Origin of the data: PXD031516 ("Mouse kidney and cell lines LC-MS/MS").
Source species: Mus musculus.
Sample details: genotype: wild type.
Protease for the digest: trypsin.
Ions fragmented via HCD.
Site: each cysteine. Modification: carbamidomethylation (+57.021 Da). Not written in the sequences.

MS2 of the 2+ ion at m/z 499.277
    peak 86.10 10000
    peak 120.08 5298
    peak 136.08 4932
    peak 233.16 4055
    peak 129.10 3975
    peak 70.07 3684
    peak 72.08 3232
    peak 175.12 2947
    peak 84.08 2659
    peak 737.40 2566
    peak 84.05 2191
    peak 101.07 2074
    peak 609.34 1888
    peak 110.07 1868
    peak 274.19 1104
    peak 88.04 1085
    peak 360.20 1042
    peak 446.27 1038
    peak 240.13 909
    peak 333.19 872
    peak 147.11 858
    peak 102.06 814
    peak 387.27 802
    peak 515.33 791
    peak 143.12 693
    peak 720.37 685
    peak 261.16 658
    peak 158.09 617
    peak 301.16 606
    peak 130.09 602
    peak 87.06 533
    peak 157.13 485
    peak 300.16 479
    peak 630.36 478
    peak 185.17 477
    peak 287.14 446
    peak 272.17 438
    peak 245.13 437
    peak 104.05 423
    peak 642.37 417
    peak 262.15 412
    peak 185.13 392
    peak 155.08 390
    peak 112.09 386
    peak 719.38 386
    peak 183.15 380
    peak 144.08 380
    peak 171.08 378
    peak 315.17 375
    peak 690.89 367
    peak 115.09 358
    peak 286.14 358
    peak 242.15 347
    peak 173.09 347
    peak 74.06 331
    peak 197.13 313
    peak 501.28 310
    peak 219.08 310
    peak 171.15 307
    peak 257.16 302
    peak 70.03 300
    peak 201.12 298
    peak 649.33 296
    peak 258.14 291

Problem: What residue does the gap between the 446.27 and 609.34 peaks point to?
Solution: The residue matching the gap of 163.07 is tyrosine (Y), residue mass 163.06.

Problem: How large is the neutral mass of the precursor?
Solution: Computed: 996.539 Da. Method: (m/z − 1.00728) × 2.

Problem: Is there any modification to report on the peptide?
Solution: None to report.

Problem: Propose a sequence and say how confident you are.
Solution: FIQYLASR
Conf.: 99%

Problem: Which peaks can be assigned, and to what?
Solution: 84.05 is imm. Q-NH3 | 86.10 is imm. L/I | 101.07 is imm. Q | 112.09 is imm. R-NH3 | 120.08 is imm. F | 136.08 is imm. Y | 157.13 is internal LA-CO | 158.09 is y(1)-NH3 | 175.12 is y(1) | 185.13 is internal LA | 233.16 is a(2) | 242.15 is internal IQ | 245.13 is y(2)-NH3 | 261.16 is b(2) | 262.15 is y(2) | 333.19 is y(3) | 360.20 is y(6)-H2O²⁺ | 446.27 is y(4) | 609.34 is y(5) | 719.38 is b(6)-NH3 | 720.37 is y(6)-NH3 | 737.40 is y(6)

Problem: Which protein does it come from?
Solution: Clathrin coat assembly protein AP180 (Snap91, Q61548), residues 93 to 100 (shared; other genes: 1).